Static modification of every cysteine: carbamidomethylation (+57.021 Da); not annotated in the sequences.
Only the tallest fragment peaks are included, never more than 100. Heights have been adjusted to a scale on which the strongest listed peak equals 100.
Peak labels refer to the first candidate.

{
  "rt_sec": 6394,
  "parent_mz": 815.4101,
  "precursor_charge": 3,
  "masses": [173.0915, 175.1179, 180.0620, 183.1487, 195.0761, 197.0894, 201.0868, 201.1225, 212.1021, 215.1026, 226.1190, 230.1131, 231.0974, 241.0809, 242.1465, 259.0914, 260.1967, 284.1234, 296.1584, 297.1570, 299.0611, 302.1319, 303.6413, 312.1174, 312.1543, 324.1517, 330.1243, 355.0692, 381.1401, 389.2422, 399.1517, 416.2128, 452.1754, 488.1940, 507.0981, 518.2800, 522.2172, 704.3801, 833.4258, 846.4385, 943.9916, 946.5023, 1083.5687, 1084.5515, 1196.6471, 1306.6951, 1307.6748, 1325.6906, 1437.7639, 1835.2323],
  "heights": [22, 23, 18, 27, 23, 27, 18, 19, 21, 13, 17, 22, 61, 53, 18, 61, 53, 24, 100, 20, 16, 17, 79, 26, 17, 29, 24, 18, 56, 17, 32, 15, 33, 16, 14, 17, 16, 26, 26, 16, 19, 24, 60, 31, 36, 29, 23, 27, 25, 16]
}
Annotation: 260.1967 y2+ | 389.2422 y3+ | 518.2800 y4+ | 704.3801 y6+ | 833.4258 y7+ | 946.5023 y8+ | 1083.5687 y9+ | 1196.6471 y10+ | 259.0914 b2+ | 330.1243 b3+ | 488.1940 b5+ | 1306.6951 y11-H2O+ | 1307.6748 y11-NH3+ | 1084.5515 y20-H2O++ | 241.0809 b2-H2O+ | 312.1174 b3-H2O+ | 399.1517 b4-H2O+ | 231.0974 a2+ | 302.1319 a3+ | 173.0915 AT internal | 201.0868 EA internal | 212.1021 ASA-H2O internal | 230.1131 ASA internal
Rank 1: EEASAATAEFLQLHLESVEELK (99%)
Modifications: none | Error: -1.4 ppm | Measured neutral mass: 2443.208 Da

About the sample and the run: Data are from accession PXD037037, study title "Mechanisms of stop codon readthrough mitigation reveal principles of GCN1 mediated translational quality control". Organisms in this study: Caenorhabditis elegans and Homo sapiens. Protease for the digest: trypsin. MS instrument: Q Exactive HF | fragmentation: HCD.